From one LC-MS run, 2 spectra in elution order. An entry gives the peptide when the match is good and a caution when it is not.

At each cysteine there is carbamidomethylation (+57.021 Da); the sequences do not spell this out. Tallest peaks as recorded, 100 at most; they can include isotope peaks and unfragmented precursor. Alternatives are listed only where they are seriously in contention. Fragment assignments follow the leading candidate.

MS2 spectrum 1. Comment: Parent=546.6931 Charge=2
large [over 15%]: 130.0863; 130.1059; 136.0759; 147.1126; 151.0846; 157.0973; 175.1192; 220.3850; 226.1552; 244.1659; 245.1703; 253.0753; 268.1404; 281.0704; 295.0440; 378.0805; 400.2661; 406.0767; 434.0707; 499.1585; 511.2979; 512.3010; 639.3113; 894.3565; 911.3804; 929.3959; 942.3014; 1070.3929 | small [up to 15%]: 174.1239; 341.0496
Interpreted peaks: no assignments
Proposed peptide: no confident match

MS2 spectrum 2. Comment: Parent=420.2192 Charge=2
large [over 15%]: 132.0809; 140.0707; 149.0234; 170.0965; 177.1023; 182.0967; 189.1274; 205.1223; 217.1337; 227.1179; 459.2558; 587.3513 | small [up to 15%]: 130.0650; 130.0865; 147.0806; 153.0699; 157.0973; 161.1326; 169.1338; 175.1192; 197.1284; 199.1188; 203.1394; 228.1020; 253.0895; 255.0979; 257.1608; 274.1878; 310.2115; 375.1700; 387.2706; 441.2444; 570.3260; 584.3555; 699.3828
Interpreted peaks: no assignments
Proposed peptide: no peptide assigned

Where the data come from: Sample from Equus caballus. Recorded for this sample: material: synovial fluid; health: osteochondrosis; extract: ProteoMiner low-abundance protein enrichment, on-bead tryptic digest. The sample was digested using trypsin. Analysis was carried out on Q Exactive.